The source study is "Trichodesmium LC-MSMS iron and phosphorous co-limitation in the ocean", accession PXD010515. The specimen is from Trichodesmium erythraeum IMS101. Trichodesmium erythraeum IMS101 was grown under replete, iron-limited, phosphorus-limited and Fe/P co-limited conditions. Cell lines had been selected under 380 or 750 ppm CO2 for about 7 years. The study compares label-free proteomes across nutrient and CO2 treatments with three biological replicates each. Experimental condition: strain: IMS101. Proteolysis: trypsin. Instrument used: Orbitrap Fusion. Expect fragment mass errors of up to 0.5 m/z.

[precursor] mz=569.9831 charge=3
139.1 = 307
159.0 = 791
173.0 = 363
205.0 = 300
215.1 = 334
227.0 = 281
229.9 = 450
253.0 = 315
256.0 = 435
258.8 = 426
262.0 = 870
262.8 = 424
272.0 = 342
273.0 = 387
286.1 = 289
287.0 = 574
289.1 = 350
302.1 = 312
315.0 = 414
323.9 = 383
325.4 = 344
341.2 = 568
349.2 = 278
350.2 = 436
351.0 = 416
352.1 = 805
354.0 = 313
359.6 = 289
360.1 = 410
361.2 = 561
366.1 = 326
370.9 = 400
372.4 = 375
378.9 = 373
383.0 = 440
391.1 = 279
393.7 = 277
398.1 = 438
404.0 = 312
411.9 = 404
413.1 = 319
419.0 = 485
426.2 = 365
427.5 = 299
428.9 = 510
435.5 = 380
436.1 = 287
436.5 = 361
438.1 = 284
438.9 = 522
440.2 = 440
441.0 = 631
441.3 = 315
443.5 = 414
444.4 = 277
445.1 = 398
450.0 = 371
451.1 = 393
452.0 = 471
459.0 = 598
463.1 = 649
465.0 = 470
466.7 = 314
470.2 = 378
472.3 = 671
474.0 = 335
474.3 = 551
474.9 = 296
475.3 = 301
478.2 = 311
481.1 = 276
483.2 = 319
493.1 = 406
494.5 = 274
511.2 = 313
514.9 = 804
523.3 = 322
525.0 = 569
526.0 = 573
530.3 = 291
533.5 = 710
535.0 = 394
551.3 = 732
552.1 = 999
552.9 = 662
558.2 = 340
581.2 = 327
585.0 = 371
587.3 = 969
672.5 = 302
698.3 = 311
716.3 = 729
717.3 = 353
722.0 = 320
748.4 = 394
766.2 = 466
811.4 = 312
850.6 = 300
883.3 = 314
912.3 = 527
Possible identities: {"LTGMEFSLLELLVSR": 0.90}
Modifications: none; Formula: C77H130N18O23S; Theoretical neutral mass: 1706.9277 Da; Precursor mass error: -0.1 ppm; Bonds covered: 8 of 14; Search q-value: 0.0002; Protein match: Probable transcriptional regulator ycf27 (Tery_0954, Q117I0); Position in protein: 160-174; Observed mass: 1706.927 Da; Residues the ladder does not order: L1-T2, G3-S7, S14-R15
Ion assignments: 215.1 (b2), 262.0 (y2), 361.2 (y3), 440.2 (b8^2), 474.3 (y4), 587.3 (y5), 716.3 (y6), 717.3 (y6 13C), 766.2 (b7)